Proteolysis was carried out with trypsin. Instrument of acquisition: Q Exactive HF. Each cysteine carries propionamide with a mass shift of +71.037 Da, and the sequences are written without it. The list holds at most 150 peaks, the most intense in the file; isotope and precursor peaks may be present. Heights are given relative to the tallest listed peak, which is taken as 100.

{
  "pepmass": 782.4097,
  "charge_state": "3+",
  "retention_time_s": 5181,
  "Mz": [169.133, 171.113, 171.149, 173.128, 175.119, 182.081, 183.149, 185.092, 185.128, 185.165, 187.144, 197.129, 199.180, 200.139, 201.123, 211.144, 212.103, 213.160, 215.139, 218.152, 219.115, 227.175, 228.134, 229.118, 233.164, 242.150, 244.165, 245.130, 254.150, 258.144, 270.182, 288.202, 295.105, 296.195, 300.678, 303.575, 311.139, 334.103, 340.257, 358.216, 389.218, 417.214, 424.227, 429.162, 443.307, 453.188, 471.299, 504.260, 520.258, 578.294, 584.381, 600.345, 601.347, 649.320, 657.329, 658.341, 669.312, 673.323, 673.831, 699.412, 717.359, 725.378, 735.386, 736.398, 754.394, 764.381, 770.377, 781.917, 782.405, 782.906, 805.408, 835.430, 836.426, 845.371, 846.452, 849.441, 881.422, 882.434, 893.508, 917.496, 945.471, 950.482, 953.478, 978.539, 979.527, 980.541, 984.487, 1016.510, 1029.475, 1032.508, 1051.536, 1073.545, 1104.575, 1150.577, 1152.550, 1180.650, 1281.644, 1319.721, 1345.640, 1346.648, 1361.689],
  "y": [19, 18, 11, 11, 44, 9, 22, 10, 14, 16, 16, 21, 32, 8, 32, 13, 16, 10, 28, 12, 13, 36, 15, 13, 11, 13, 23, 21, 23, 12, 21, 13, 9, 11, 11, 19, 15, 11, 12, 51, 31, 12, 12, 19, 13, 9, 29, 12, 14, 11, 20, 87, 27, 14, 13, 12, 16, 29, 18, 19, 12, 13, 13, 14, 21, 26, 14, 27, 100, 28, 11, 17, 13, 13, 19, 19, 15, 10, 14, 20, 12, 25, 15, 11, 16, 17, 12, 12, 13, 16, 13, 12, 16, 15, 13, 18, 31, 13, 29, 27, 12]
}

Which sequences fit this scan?
LLMLLPVGYPSEDAM[+15.9949]VPNLTR - 99%

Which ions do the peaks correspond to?
175.119 (y1); 199.180 (a2); 227.175 (b2); 254.150 (internal-PVG); 300.678 (y5(2+)); 358.216 (b3); 417.214 (internal-PVGY); 429.162 (internal-PSED); 443.307 (a4); 471.299 (b4); 584.381 (b5); 600.345 (y5); 601.347 (y5 M+1); 673.323 (y12(2+)); 673.831 (y12(2+) M+1); 699.412 (y6); 846.452 (y7); 881.422 (y16(2+)); 917.496 (y8); 1032.508 (y9); 1051.536 (y19-17(2+)); 1281.644 (y12-64); 1345.640 (y12); 1346.648 (y12 M+1)